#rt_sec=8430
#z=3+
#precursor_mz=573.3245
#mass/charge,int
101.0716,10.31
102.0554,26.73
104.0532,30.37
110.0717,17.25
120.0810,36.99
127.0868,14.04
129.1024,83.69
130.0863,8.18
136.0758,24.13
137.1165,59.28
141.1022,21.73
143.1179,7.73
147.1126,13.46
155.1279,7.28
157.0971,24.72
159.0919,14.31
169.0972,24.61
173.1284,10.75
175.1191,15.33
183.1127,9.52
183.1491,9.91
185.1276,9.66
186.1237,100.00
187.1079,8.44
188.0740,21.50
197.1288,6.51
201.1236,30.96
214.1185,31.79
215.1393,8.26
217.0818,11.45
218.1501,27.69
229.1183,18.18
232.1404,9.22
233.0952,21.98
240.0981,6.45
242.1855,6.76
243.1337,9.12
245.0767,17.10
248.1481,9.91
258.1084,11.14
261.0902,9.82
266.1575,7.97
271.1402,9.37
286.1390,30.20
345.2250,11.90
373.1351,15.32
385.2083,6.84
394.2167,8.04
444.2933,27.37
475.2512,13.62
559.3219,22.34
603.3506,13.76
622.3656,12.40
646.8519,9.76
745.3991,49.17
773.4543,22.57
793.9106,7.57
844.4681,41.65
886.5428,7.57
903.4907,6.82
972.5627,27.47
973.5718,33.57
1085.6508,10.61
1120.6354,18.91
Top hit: NVGVEVFSLGIKAADAK
Conf.: very strong, 99%
Also possible: -
Error: +6.2 ppm; Cleavages seen: 10 of 16; Protein match: Collagen alpha-1(XII) chain (COL12A1, Q99715); Protein positions: 266-282; Organism: Homo sapiens; Stretches of unproven order: N1-V2, V4-V6, G10-I11, A13-D15
Assigned peaks: 102.0554 immonium E | 120.0810 immonium F | 129.1024 y1-H2O | 130.0863 y1-NH3 | 147.1126 y1 | 186.1237 a2 | 201.1236 y2-NH3 | 214.1185 b2 | 218.1501 y2 | 258.1084 int. AAD | 271.1402 b3 | 286.1390 int. GVE | 385.2083 int. VGVE | 475.2512 y5 | 603.3506 y6 | 622.3656 b12^2 | 745.3991 b7 | 773.4543 y8 | 886.5428 y9 | 973.5718 y10 | 1120.6354 y11

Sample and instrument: Organism of origin: Homo sapiens. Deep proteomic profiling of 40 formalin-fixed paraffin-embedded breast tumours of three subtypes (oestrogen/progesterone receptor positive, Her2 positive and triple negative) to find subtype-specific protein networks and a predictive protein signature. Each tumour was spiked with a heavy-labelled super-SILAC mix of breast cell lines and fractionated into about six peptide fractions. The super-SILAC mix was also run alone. The sample: material: breast tumour tissue (FFPE) spiked with super-SILAC mix. The proteins underwent trypsin digestion. Fragmentation method: HCD.